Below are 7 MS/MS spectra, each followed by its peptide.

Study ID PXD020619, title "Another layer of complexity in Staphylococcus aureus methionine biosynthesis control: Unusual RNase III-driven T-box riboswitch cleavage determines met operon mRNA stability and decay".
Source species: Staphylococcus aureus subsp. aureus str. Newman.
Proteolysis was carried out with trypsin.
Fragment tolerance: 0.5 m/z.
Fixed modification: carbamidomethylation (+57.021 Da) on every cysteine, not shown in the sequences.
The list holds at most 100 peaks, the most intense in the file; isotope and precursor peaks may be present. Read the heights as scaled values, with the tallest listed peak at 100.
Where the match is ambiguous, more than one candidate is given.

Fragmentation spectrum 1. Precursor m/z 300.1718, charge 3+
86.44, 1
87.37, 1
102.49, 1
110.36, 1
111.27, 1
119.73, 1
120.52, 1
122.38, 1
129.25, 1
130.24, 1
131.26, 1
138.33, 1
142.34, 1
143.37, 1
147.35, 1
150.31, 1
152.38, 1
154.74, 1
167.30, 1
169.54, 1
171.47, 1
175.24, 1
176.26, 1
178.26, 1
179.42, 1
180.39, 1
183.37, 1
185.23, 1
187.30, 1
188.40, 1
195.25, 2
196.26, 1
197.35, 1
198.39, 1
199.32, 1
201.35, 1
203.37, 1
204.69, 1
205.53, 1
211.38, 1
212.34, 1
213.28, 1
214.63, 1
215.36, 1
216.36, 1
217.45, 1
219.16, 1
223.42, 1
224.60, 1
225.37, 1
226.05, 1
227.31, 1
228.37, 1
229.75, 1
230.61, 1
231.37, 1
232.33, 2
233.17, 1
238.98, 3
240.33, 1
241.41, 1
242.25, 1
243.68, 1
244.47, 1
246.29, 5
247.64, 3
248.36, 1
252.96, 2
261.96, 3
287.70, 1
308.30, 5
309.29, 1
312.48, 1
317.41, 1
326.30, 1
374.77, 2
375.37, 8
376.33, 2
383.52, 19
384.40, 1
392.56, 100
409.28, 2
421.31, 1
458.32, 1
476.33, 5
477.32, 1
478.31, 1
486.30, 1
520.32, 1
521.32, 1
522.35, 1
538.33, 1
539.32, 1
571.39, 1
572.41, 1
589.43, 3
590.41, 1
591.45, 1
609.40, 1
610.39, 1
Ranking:
  IGHITEAR via the M+2 peak 99%
Chemical formula: C38H65N13O12
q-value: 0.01
Organism: Staphylococcus aureus
Explained peaks:
m/z 246.29: y(2)
m/z 375.37: y(3)
m/z 476.33: y(4)
m/z 238.98: y(4)^2+
m/z 589.43: y(5)
m/z 392.56: y(7)^2+
m/z 308.30: b(3)
m/z 383.52: y(7)-H2O^2+
m/z 252.96: b(5)-H2O^2+
m/z 376.33: y(3) M+1
m/z 477.32: y(4) M+1
m/z 590.41: y(5) M+1

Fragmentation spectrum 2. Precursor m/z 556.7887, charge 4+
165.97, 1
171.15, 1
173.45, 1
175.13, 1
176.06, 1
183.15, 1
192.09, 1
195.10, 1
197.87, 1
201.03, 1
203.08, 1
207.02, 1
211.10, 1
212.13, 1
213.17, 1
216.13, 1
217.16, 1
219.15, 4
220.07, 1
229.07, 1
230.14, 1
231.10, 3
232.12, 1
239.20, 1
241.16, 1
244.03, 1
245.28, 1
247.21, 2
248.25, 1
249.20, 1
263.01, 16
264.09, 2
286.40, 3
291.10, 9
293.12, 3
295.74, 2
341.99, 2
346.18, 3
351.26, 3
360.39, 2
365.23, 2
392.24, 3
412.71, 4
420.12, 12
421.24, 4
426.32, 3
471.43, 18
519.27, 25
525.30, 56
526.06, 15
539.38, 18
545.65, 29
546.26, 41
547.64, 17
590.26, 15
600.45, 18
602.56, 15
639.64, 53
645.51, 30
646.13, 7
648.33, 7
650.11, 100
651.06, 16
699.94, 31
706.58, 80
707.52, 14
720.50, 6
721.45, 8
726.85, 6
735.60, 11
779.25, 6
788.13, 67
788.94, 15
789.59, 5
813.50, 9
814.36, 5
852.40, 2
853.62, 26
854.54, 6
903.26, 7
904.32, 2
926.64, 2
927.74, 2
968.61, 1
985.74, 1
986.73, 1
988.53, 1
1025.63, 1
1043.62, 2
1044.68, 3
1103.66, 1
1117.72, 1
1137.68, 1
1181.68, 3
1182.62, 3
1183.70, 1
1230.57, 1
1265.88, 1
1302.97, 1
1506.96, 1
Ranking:
  [Delta:H(2)C(2)]-TYEVMYIVRPNIEEDAKK 85%
  none of these 15%
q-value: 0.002
Organism: Staphylococcus aureus
Explained peaks:
m/z 346.18: y(3)
m/z 231.10: y(4)^2+
m/z 590.26: y(5)
m/z 360.39: y(6)^2+
m/z 1043.62: y(9)
m/z 600.45: y(10)^2+
m/z 706.58: y(12)^2+
m/z 471.43: y(12)^3+
m/z 788.13: y(13)^2+
m/z 853.62: y(14)^2+
m/z 903.26: y(15)^2+
m/z 602.56: y(15)^3+
m/z 645.51: y(16)^3+
m/z 699.94: y(17)^3+
m/z 291.10: b(2)
m/z 420.12: b(3)
m/z 519.27: b(4)
m/z 813.50: b(6)
m/z 639.64: b(10)^2+
m/z 1182.62: y(10)-NH3
m/z 263.01: a(2)
m/z 392.24: a(3)
m/z 650.11: y(11)^2+ or b(5)
m/z 421.24: b(3) M+1
m/z 1183.70: y(10)-NH3 M+1

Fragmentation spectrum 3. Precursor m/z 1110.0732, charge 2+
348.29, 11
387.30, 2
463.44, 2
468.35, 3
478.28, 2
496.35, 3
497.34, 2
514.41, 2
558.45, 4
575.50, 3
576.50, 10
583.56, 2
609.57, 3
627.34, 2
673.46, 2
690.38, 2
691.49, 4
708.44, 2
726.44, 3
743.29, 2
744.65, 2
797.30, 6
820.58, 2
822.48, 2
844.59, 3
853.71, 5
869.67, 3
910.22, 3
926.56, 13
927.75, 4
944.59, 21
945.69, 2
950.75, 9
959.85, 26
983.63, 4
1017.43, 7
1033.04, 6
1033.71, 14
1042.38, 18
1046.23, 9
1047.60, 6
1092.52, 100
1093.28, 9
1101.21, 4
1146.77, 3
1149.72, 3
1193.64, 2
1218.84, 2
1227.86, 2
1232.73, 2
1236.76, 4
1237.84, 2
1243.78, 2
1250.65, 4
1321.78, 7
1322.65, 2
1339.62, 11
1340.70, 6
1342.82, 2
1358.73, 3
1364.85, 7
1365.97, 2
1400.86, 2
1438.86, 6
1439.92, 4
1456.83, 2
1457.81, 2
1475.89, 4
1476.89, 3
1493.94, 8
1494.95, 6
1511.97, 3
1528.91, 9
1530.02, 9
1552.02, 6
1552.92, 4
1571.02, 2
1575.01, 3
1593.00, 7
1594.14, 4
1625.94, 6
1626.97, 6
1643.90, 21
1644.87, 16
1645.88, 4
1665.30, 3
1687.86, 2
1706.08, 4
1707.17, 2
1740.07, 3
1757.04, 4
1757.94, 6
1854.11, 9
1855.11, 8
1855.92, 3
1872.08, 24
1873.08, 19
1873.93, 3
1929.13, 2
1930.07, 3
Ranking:
  EGDVLLVENTR[Label:13C(6)15N(4)]YEDLDGK[Label:13C(6)15N(2)]K[Label:13C(6)15N(2)] 99%
Chemical formula: C76[13C]18H153N17[15N]8O35
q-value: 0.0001
Organism: Staphylococcus aureus
Explained peaks:
m/z 348.29: y(3)
m/z 463.44: y(4)
m/z 576.50: y(5)
m/z 691.49: y(6)
m/z 820.58: y(7)
m/z 983.63: y(8)
m/z 1149.72: y(9)
m/z 575.50: y(9)^2+
m/z 1364.85: y(11)
m/z 1493.94: y(12)
m/z 1593.00: y(13)
m/z 1706.08: y(14)
m/z 853.71: y(14)^2+
m/z 910.22: y(15)^2+
m/z 959.85: y(16)^2+
m/z 514.41: b(5)
m/z 627.34: b(6)
m/z 726.44: b(7)
m/z 1236.76: b(11)
m/z 1528.91: b(13)
m/z 1643.90: b(14)
m/z 1757.04: b(15)
m/z 1872.08: b(16)
m/z 1929.13: b(17)
m/z 558.45: y(5)-H2O
m/z 673.46: y(6)-H2O
m/z 1232.73: y(10)-H2O
m/z 1475.89: y(12)-H2O
m/z 1575.01: y(13)-H2O
m/z 950.75: y(16)-H2O^2+
m/z 496.35: b(5)-H2O
m/z 609.57: b(6)-H2O
m/z 708.44: b(7)-H2O
m/z 1218.84: b(11)-H2O
m/z 1625.94: b(14)-H2O
m/z 1740.07: b(15)-NH3
m/z 1854.11: b(16)-H2O
m/z 1101.21: p-H2O^2+
m/z 1237.84: b(11) M+1
m/z 1365.97: y(11) M+1
m/z 1494.95: y(12) M+1
m/z 1530.02: b(13) M+1
m/z 1594.14: y(13) M+1
m/z 1644.87: b(14) M+1
m/z 1707.17: y(14) M+1
m/z 1855.11: b(16)-H2O M+1
m/z 1873.08: b(16) M+1
m/z 1930.07: b(17) M+1

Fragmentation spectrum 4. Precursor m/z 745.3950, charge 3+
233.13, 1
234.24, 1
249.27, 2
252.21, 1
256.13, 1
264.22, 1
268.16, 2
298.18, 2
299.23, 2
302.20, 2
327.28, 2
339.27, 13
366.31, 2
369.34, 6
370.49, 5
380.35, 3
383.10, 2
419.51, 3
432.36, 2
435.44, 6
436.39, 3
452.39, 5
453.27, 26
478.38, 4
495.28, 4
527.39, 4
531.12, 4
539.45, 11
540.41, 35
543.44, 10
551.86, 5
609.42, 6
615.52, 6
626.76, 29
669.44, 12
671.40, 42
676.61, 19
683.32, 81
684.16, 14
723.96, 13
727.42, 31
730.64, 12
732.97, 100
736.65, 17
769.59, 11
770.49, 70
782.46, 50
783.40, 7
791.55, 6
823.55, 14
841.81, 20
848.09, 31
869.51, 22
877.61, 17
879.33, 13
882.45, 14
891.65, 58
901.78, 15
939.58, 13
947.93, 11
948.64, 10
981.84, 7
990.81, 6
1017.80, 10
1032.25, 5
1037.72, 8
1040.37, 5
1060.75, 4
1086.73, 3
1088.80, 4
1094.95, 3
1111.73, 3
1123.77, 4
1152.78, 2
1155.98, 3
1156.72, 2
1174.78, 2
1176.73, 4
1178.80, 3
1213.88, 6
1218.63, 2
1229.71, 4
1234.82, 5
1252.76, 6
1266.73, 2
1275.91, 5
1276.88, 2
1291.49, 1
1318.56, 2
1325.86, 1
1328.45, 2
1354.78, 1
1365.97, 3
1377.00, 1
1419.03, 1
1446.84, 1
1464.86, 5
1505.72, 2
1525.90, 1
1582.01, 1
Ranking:
  SINIDPEK[Label:13C(6)15N(2)]FAELVVMSNPSK[Label:13C(6)15N(2)] 99%
Chemical formula: C86[13C]12H160N20[15N]4O32S
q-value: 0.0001
Organism: Staphylococcus aureus
Explained peaks:
m/z 339.27: y(3)
m/z 453.27: y(4)
m/z 540.41: y(5)
m/z 671.40: y(6)
m/z 770.49: y(7)
m/z 869.51: y(8)
m/z 1111.73: y(10)
m/z 1017.80: y(18)^2+
m/z 543.44: b(5)
m/z 769.59: b(7)
m/z 1123.77: b(10)
m/z 1252.76: b(11)
m/z 626.76: b(11)^2+
m/z 683.32: b(12)^2+
m/z 1464.86: b(13)
m/z 732.97: b(13)^2+
m/z 782.46: b(14)^2+
m/z 848.09: b(15)^2+
m/z 891.65: b(16)^2+
m/z 948.64: b(17)^2+
m/z 298.18: b(3)-NH3
m/z 723.96: b(13)-H2O^2+
m/z 882.45: b(16)-H2O^2+
m/z 939.58: b(17)-H2O^2+
m/z 877.61: a(8)

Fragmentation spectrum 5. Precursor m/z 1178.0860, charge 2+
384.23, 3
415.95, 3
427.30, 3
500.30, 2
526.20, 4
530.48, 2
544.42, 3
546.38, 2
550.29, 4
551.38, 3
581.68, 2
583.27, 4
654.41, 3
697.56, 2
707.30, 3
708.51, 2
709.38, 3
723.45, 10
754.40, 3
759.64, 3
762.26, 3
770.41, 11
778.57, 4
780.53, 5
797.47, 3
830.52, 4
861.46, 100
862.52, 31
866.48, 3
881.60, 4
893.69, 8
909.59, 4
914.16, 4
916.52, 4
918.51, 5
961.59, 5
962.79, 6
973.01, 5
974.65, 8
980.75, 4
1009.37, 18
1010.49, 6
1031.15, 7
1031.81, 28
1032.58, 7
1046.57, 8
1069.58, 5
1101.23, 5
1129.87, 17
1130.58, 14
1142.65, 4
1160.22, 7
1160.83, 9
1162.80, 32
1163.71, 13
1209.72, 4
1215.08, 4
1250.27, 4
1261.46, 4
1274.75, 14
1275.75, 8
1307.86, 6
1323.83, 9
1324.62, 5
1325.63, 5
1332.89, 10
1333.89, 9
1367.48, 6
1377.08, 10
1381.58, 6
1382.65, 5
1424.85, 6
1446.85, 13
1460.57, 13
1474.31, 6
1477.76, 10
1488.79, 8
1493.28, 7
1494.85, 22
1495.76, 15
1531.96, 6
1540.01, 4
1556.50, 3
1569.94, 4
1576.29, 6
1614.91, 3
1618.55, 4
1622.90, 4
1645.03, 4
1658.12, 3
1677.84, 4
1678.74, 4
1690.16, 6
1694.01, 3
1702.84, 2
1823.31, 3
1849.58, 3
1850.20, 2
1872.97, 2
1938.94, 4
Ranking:
  FMDICIENGIMGIPSFLVYK[Label:13C(6)15N(2)] 99%
Chemical formula: C102[13C]6H167N21[15N]2O29S3
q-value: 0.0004
Organism: Staphylococcus aureus
Explained peaks:
m/z 530.48: y(4)
m/z 861.46: y(7)
m/z 974.65: y(8)
m/z 1031.81: y(9)
m/z 1162.80: y(10)
m/z 1332.89: y(12)
m/z 1446.85: y(13)
m/z 780.53: b(6)
m/z 909.59: b(7)
m/z 1381.58: b(12)
m/z 1494.85: b(13)
m/z 1938.94: b(17)
m/z 1477.76: b(13)-NH3
m/z 881.60: a(7)
m/z 862.52: y(7) M+1
m/z 1163.71: y(10) M+1
m/z 1333.89: y(12) M+1
m/z 1382.65: b(12) M+1
m/z 1495.76: b(13) M+1

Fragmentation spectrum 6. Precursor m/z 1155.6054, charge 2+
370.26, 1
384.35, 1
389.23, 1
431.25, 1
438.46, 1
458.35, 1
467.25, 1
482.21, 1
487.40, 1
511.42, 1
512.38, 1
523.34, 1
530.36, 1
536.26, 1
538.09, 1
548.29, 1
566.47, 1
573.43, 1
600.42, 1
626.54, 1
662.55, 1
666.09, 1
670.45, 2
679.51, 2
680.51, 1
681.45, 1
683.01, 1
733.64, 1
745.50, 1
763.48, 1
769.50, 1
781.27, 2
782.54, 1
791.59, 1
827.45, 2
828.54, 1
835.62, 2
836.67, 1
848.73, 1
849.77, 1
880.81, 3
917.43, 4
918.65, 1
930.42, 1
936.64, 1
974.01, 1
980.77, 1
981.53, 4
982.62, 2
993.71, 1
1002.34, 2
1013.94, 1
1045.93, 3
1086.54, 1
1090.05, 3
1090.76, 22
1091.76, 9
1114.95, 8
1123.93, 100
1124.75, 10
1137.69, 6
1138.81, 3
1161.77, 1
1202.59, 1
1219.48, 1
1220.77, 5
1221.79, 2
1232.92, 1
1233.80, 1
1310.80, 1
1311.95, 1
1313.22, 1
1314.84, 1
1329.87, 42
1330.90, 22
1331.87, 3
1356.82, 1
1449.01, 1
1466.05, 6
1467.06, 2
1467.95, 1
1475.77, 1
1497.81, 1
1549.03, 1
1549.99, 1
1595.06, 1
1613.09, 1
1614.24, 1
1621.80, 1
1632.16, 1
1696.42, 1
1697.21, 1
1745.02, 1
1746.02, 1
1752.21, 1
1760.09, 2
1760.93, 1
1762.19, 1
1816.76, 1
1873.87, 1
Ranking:
  YGSGSVFM[Oxidation]K[Label:13C(6)15N(2)]PAAPGTGVIAGGPVR[Label:13C(6)15N(4)] 90%
Chemical formula: C90[13C]12H162N22[15N]6O30S
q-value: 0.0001
Organism: Staphylococcus aureus
Explained peaks:
m/z 1090.76: y(12)
m/z 1329.87: y(15)
m/z 1466.05: y(16)
m/z 1760.09: y(18)
m/z 880.81: y(18)^2+
m/z 1002.34: y(21)^2+
m/z 1045.93: y(22)^2+
m/z 981.53: b(9)
m/z 1220.77: b(12)
m/z 827.45: b(8)-H2O
m/z 828.54: b(8)-H2O M+1
m/z 982.62: b(9) M+1
m/z 1091.76: y(12) M+1
m/z 1221.79: b(12) M+1
m/z 1330.90: y(15) M+1
m/z 1467.06: y(16) M+1
m/z 1760.93: y(18) M+1

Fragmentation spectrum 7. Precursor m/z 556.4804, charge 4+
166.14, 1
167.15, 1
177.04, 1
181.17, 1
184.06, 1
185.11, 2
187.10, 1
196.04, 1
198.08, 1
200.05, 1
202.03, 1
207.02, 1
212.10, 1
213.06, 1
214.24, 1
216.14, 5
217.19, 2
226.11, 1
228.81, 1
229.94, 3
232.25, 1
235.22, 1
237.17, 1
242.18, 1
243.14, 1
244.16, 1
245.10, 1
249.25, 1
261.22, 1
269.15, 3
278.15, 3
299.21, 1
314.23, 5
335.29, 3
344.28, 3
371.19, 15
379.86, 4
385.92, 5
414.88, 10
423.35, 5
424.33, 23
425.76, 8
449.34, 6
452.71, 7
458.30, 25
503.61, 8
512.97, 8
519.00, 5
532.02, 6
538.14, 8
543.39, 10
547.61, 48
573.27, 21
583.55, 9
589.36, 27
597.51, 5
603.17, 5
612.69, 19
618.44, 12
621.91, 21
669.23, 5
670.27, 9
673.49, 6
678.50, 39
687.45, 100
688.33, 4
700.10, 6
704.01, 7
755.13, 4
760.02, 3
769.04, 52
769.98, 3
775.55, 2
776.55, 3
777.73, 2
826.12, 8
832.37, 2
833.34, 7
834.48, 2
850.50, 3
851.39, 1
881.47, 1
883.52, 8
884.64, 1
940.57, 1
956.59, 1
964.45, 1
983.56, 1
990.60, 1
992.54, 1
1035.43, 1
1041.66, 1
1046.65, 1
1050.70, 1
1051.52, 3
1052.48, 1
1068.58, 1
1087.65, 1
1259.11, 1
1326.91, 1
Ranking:
  HMHGFGSHTYSMYNDSGER[Label:13C(6)15N(4)] 99%
Chemical formula: C87[13C]6H129N25[15N]4O31S2
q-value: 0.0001
Explained peaks:
m/z 314.23: y(2)
m/z 371.19: y(3)
m/z 458.30: y(4)
m/z 229.94: y(4)^2+
m/z 573.27: y(5)
m/z 344.28: y(6)^2+
m/z 850.50: y(7)
m/z 425.76: y(7)^2+
m/z 269.15: b(2)
m/z 621.91: b(11)^2+
m/z 414.88: b(11)^3+
m/z 769.04: b(13)^2+
m/z 826.12: b(14)^2+
m/z 883.52: b(15)^2+
m/z 589.36: b(15)^3+
m/z 618.44: b(16)^3+
m/z 669.23: y(6)-H2O
m/z 670.27: y(6)-NH3
m/z 833.34: y(7)-NH3
m/z 1051.52: y(9)-NH3
m/z 678.50: b(12)-H2O^2+
m/z 760.02: b(13)-H2O^2+
m/z 687.45: y(6) or b(12)^2+
m/z 834.48: y(7)-NH3 M+1
m/z 851.39: y(7) M+1
m/z 1052.48: y(9)-NH3 M+1